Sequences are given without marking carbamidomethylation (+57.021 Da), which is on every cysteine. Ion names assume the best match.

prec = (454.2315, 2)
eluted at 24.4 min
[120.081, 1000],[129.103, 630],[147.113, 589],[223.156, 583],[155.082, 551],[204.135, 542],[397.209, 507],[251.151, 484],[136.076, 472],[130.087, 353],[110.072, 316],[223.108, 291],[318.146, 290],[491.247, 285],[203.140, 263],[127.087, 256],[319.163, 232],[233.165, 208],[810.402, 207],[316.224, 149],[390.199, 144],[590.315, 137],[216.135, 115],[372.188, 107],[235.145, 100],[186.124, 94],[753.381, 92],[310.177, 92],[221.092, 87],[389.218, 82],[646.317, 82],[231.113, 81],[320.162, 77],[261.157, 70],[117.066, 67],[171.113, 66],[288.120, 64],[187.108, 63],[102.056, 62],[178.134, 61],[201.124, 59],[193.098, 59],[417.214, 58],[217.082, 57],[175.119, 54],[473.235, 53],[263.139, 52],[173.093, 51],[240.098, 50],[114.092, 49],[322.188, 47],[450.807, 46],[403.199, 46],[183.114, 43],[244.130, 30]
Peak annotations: y1 (147.11), y2 (204.14), y3 (319.16), y4 (390.20), y5 (491.25), y6 (590.32), y7 (753.38), y8 (810.40), b2 (155.08), b3 (318.15), b4 (417.21), y1-H2O (129.10), y1-NH3 (130.09), y2-H2O (186.12), y2-NH3 (187.11), y4-H2O (372.19), y5-H2O (473.24), a2 (127.09), a4 (389.22), int TA (173.09), int VT-H2O (183.11), int GY-CO (193.10), int VT (201.12), int GY (221.09), int YV-CO (235.15), int YV (263.14), int TAD (288.12), int GYV (320.16), imm Y (136.08)
Leading candidate: PGYVTADGK (near certain, 99%)
Molecular formula: C40H62N10O14
Error: +4.1 ppm
Explained intensity: 54%
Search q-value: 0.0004
Neutral mass: 906.448 Da
Order not fixed by the main ion series: none

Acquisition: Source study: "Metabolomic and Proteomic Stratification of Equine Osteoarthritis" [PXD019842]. This sample is of Equus caballus origin. Conditions of this sample: material: synovial fluid; extract: ProteoMiner depleted. Proteins were proteolysed with trypsin. The data come from Q Exactive.